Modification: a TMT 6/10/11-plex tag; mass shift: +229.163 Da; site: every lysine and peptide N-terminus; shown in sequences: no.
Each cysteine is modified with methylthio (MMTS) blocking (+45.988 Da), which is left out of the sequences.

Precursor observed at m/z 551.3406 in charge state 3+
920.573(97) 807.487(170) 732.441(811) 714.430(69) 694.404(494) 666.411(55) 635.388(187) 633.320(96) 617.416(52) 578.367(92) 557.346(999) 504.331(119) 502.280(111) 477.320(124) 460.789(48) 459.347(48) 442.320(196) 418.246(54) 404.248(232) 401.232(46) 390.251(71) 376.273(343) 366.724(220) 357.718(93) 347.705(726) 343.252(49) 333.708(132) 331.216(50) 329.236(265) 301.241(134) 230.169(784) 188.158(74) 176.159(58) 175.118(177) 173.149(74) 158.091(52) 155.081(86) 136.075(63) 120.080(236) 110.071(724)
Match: VLDHLIPGTTK
Match confidence: firm
Modified residues: only the fixed ones | Elemental formula: C70[13C]8H132N16[15N]2O20 | Intensity explained: 82% | Backbone bonds with an ion: 10 of 10 | Neutral mass: 1651.000 Da
Interpreted peaks:
imm. H	110.071
internal PG	155.081
tag ion	230.169
a1	301.241
b1	329.236
b4(2+)	347.705
y5-H2O(2+)	357.718
y5(2+)	366.724
y1	376.273
b5(2+)	404.248
b2	442.320
b6(2+)	460.789
y2	477.320
b3	557.346
y3	578.367
y4	635.388
a4	666.411
b4	694.404
y5-H2O	714.430
y5	732.441
b5	807.487
b6	920.573

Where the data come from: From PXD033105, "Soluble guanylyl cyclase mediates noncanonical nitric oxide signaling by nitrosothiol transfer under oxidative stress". Species listed for the study: Mus musculus and Rattus norvegicus. Enzymatic digestion was performed using trypsin. Measurements were performed with Q Exactive HF as the instrument.